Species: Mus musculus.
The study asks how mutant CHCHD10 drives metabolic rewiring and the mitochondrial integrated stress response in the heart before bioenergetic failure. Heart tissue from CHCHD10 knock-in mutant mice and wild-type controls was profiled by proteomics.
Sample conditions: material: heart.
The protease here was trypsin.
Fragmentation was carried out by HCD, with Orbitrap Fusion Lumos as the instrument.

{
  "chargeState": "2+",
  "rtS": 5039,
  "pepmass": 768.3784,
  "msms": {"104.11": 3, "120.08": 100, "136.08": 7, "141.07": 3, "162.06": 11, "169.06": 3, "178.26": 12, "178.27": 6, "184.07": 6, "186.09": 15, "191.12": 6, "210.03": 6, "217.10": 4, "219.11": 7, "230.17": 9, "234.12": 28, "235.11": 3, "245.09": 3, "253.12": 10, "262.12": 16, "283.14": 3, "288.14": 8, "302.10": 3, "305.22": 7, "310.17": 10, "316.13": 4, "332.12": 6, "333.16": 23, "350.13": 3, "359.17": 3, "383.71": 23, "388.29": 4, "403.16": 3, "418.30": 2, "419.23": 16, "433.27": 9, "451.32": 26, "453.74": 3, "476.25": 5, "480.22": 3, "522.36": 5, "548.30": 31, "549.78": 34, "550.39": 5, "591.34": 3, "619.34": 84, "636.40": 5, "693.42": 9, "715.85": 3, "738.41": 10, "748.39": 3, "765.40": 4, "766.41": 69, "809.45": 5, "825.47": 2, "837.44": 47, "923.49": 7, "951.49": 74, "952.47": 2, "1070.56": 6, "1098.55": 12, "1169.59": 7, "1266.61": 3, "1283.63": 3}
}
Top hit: (tmtpro)-QDAFANFANFS - confident
Explained intensity: 70%
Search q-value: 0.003
Source protein: Clathrin interactor 1 (Clint1, Q99KN9)
Order not fixed by the main ion series: F10-S11
Explained peaks: immonium F at 120.08, int. AN at 186.09, int. AF-CO at 191.12, int. AF at 219.11, int. NF-CO at 234.12, y2-H2O at 235.11, y2 at 253.12, int. NF at 262.12, tag ion at 305.22, int. FAN at 333.16, y3-NH3 at 350.13, b1 at 433.27, int. FANF at 480.22, b2 at 548.30, a3 at 591.34, b3 at 619.34, a4 at 738.41, b4-H2O at 748.39, b4 at 766.41, a5 at 809.45, b5 at 837.44, a6 at 923.49, b6 at 951.49, a7 at 1070.56, b7 at 1098.55, b8 at 1169.59, b9-NH3 at 1266.61, b9 at 1283.63